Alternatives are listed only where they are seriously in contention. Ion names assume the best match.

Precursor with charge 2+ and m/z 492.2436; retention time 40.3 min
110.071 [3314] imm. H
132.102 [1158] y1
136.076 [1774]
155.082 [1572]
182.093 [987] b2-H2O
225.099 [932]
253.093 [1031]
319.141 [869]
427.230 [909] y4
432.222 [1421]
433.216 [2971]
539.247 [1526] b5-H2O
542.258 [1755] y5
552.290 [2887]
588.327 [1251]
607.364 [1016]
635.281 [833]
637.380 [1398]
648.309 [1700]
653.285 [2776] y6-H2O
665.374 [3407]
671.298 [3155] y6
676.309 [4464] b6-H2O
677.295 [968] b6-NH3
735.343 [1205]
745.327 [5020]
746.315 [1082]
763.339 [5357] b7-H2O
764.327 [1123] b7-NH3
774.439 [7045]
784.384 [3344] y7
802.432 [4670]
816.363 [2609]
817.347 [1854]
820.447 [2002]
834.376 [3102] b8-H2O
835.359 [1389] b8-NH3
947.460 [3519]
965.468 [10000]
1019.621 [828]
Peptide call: QALEDHSAL
Certainty: 99%
Modifications: none; Chemical formula: C41H66N12O16; Monoisotopic mass: 982.4720 Da; Residues the ladder does not order: Q1-A2, H6-A8

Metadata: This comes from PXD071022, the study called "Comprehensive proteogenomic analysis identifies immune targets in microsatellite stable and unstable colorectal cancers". The sample was obtained from Homo sapiens. Recorded for this sample: material: primary tumor tissue (sigmoid colon); clinical group: colon adenocarcinoma; extract: HLA class I peptides (W6/32 immunoprecipitation). The workflow contained no protease digestion step. Spectra from Orbitrap Ascend.